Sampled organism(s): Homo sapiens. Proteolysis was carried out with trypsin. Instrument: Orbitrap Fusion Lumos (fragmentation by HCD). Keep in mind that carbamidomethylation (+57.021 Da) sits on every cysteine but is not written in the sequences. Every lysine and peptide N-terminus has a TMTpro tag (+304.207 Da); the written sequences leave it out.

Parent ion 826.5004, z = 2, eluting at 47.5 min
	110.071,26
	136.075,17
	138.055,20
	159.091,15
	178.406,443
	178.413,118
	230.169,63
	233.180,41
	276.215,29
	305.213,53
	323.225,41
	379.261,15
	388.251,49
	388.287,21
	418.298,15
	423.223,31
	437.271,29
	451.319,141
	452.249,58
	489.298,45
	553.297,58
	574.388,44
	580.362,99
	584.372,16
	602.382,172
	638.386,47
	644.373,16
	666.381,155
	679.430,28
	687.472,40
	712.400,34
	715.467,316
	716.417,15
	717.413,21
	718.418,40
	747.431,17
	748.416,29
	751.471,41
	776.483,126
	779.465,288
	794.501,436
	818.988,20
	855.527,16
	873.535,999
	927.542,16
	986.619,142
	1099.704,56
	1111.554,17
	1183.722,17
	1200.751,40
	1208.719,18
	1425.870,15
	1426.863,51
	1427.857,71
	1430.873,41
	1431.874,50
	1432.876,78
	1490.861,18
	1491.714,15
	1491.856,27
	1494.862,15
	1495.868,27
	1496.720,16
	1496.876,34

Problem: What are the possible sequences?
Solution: M(+15.99)TILPPVEK
How sure: very strong

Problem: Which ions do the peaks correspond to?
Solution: 305.21 [cleaved tag], 423.22 [int. PPVE], 437.27 [y(5)^2], 451.32 [y(1)], 452.25 [b(1)], 489.30 [b(2)-CH4SO], 553.30 [b(2)], 580.36 [y(2)], 602.38 [b(3)-CH4SO], 638.39 [a(3)], 666.38 [b(3)], 679.43 [y(3)], 715.47 [b(4)-CH4SO], 751.47 [a(4)], 776.48 [y(4)], 779.47 [b(4)], 794.50 [precursor-CH4SO^2], 855.53 [y(5)-H2O], 873.54 [y(5)], 986.62 [y(6)], 1099.70 [y(7)], 1183.72 [y(8)-NH3], 1200.75 [y(8)]

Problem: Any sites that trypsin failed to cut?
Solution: No missed cleavages.

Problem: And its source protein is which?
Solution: Alanine aminotransferase 2 (GPT2, Q8TD30), residues 495 to 503.